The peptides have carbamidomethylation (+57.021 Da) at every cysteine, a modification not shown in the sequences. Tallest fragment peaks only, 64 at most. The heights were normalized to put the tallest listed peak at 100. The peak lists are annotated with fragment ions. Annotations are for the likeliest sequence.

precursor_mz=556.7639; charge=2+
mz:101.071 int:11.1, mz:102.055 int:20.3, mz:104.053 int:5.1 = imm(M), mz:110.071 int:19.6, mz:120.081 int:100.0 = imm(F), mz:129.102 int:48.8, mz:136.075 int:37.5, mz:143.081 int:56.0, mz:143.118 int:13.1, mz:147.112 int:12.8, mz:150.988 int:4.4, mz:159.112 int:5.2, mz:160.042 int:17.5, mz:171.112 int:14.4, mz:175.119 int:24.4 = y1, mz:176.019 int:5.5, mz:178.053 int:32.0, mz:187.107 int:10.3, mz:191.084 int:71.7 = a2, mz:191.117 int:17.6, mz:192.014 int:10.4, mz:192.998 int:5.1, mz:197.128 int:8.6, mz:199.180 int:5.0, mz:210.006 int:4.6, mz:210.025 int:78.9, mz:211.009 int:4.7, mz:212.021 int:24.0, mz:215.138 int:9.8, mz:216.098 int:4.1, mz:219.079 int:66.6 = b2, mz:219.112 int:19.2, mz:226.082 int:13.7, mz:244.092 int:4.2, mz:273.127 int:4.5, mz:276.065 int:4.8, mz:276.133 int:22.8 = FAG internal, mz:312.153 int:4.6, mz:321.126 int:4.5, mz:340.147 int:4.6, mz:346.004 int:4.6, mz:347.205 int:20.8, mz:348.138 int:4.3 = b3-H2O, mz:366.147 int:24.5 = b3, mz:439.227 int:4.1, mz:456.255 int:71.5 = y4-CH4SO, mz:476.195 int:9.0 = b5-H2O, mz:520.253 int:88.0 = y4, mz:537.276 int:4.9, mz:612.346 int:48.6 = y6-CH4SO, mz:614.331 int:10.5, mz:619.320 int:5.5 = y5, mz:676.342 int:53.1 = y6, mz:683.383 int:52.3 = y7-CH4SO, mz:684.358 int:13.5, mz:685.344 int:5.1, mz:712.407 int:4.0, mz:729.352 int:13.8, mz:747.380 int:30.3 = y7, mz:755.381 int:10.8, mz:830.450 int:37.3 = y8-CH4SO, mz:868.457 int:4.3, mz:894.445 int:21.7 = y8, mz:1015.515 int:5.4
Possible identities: {"SMFAGVPTM[+15.9949]R": 0.99}
Chemical formula: C47H77N13O14S2 | Calculated monoisotopic mass: 1111.5154 Da | Matched intensity: 53% | Precursor neutral mass: 1111.513 Da | Order not fixed by the main ion series: S1-M2, P7-M9

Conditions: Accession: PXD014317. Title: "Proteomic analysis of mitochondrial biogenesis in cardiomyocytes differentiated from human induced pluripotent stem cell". The study's record names Homo sapiens and Mus musculus. Conditions of this sample: material: iPSC-derived cardiomyocytes; time: day 105 of differentiation; extract: mitochondria-enriched protein extract. The protease here was trypsin. Instrument of acquisition: Q Exactive.